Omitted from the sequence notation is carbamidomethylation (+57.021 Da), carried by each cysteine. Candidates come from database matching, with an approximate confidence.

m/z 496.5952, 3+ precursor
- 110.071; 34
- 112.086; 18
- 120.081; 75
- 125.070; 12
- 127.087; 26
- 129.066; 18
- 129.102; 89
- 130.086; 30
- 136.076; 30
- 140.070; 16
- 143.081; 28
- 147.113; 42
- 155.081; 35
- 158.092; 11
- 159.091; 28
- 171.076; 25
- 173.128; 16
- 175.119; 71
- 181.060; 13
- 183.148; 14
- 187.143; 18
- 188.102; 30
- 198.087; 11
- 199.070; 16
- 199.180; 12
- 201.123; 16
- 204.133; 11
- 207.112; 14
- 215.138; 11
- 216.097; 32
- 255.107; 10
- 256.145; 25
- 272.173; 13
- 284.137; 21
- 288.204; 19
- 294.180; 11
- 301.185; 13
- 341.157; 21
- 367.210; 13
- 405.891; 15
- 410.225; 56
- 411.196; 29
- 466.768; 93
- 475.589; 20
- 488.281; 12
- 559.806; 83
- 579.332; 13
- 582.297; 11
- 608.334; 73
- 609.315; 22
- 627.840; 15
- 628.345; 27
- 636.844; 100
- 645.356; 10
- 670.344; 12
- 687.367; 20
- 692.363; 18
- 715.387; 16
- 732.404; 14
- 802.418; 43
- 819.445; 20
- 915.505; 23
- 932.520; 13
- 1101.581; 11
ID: NTGPWLSSSLRNR (99%)
PTMs: none | Chemical formula: C63H102N22O20 | Calculated monoisotopic mass: 1486.7641 Da | Residues the ladder does not order: S8-N12
Peak labels: {"112.086": "imm. R-NH3", "127.087": "GP-CO internal", "155.081": "GP internal", "158.092": "y1-NH3", "159.091": "imm. W", "173.128": "LS-CO internal", "175.119": "y1", "188.102": "a2", "198.087": "b2-H2O", "199.070": "b2-NH3", "201.123": "LS internal", "216.097": "b2", "255.107": "b3-H2O", "256.145": "PW-CO internal", "284.137": "PW internal", "405.891": "y10+++", "410.225": "y7++", "466.768": "y8++", "559.806": "y9++", "608.334": "y10++", "627.840": "y11-H2O++", "636.844": "y11++", "687.367": "y12++", "715.387": "y6-NH3", "732.404": "y6", "802.418": "y7-NH3", "819.445": "y7", "915.505": "y8-NH3", "932.520": "y8", "1101.581": "y9-NH3"}

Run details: Sample conditions: run type: standard. MS/MS fragmentation: HCD. Origin: chemical peptide synthesis.